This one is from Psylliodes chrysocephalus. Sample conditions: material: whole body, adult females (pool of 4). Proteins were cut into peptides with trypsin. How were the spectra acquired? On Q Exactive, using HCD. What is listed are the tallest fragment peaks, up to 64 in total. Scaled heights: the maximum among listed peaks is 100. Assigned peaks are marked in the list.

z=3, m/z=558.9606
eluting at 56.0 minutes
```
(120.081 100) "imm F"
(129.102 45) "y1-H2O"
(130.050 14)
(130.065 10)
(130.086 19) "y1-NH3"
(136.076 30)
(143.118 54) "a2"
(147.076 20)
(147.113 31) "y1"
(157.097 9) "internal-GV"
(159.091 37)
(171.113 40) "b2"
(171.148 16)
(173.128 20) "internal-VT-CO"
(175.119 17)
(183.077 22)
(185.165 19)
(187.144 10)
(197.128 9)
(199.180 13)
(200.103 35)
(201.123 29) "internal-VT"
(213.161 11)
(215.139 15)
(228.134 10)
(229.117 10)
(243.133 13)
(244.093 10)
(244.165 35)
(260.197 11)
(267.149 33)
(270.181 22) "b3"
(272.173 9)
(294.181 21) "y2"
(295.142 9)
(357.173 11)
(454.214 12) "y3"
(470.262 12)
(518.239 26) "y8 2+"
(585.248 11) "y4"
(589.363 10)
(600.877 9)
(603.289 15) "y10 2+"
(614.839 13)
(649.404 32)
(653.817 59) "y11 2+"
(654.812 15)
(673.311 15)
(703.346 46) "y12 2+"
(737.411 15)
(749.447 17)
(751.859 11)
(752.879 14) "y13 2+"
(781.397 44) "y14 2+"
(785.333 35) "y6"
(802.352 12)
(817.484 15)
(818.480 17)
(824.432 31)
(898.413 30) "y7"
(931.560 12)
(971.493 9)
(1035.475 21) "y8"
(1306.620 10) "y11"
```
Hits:
  LGVVTGLHLAEMC[+57.0215]FK: 99%
Elemental formula: C75H123N19O20S2 | Calculated monoisotopic mass: 1673.8633 Da | Error: -2.0 ppm | Bonds covered: 12 of 14 | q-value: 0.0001 | Protein match: Protein Malvolio (PSYICH_LOCUS1651, A0A9P0CGS7) | Protein positions: 108-122 | Organism: Psylliodes chrysocephalus | Precursor neutral mass: 1673.860 Da | Stretches of unproven order: G6-L7, A10-E11